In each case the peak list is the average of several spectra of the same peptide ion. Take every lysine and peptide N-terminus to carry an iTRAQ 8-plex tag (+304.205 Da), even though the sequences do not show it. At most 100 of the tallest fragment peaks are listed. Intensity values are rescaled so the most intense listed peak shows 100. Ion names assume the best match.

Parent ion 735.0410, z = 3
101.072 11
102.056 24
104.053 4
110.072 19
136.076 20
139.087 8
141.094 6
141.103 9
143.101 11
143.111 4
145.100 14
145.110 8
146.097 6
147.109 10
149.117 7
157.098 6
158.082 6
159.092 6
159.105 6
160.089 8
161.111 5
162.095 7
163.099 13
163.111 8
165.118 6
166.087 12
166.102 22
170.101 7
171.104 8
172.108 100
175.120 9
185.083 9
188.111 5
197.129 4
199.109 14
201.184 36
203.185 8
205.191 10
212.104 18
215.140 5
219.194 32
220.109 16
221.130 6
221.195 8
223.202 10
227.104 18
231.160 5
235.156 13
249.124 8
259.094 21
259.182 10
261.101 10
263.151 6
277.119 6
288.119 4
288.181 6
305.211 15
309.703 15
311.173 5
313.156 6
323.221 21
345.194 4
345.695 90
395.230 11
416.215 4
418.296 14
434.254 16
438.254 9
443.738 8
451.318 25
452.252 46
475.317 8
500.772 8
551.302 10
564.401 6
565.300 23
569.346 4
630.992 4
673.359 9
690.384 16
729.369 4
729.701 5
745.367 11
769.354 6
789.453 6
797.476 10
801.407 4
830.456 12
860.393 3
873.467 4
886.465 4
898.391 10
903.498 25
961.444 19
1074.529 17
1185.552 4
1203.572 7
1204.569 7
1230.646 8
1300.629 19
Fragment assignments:
mz,ion
166.087,y1 +F
313.156,y2 +F
745.367,y5 +RFE
860.393,y6 +D
961.444,y7 +T
1074.529,y8 +I
1203.572,y9 +E
1300.629,y10 +P
231.160,b1++ +R
288.181,b2++ +N
690.384,b3 +D
345.695,b3++
789.453,b4 +V
395.230,b4++
903.498,b5 +N
452.252,b5++
500.772,b6++ +P
565.300,b7++ +E
1185.552,y9-H2O
673.359,b3-NH3
886.465,b5-NH3
443.738,b5-NH3++
729.369,precursor-NH3+++
311.173,VNP internal
102.056,imm E
305.211,intact tag
729.701,precursor-NH3+++ M+1
1204.569,y9 M+1
Assignment: RNDVNPEITDRFEFF
Chance of being right: 99%
PTMs: only the fixed ones | Theoretical neutral mass: 2202.1012 Da | Cleavages seen: 12 of 14

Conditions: The biological material was derived from Escherichia coli. The fragmentation method was HCD.